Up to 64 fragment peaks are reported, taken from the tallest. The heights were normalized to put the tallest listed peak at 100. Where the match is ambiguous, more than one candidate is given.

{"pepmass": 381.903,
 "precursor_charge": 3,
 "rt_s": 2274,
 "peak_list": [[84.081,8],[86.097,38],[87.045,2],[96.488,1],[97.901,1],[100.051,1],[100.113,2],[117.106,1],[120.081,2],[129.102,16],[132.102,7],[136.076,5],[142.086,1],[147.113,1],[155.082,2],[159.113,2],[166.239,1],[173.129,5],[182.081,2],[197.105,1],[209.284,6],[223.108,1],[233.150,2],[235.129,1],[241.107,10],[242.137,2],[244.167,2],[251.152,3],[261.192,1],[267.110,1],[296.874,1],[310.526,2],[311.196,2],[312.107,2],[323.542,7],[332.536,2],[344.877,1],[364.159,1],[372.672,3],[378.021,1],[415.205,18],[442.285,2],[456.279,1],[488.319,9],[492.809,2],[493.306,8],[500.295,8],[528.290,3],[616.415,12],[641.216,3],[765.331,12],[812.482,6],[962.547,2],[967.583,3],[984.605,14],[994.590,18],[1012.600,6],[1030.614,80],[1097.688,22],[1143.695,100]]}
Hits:
1. GRSNLKRVTL (0.99)
Modified residues: none; Molecular formula: C48H90N18O14; Cleavages seen: 6 of 9; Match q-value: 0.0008; Protein match: Retinal dehydrogenase 2 (ALDH1A2, O94788); Residues the ladder does not order: G1-N4
Fragment matches: 132.102 = y1+, 233.150 = y2+, 488.319 = y4+, 616.415 = y5+, 415.205 = b4+, 528.290 = b5+, 812.482 = b7+, 456.279 = b8++, 1012.600 = b9+, 197.105 = b2-NH3+, 994.590 = b9-H2O+, 500.295 = a5+, 984.605 = a9+, 1143.695 = p+, 84.081 = imm K-NH3, 86.097 = imm L/I

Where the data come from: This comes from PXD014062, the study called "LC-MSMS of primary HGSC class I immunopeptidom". Sample organism: Homo sapiens. Enzyme: none (no digestion step). The experiment used Q Exactive HF as its mass spectrometer.